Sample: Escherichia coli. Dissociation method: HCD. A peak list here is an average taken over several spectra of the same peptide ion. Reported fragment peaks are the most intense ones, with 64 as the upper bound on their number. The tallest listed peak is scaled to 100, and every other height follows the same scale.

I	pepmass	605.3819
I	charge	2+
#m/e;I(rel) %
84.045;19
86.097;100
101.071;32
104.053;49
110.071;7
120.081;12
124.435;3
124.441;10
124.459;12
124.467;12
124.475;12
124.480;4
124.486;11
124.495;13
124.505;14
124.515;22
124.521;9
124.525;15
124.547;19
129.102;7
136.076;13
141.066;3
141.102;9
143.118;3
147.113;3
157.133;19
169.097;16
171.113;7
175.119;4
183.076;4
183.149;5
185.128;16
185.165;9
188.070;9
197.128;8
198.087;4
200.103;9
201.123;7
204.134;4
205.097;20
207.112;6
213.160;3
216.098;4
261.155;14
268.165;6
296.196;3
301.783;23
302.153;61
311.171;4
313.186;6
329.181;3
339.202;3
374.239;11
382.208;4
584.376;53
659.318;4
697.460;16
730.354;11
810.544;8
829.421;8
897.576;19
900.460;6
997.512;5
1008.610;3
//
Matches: {"IAQSLLPLLGGK": "almost certain, 99%"}
Modifications: none
Formula: C56H100N14O15
Calculated monoisotopic mass: 1208.7493 Da
Share of listed intensity explained: 41%
Bond coverage: 9 of 11
Peak assignments:
147.113	y1
204.134	y2
261.155	y3
374.239	y4
584.376	y6
697.460	y7
810.544	y8
897.576	y9
185.128	b2
313.186	b3
129.102	y1-H2O
1008.610	y10-NH3
382.208	b4-H2O
157.133	a2
311.171	QSL-H2O internal
329.181	QSL internal
84.045	imm(Q-NH3)
86.097	imm(L/I)
101.071	imm(Q)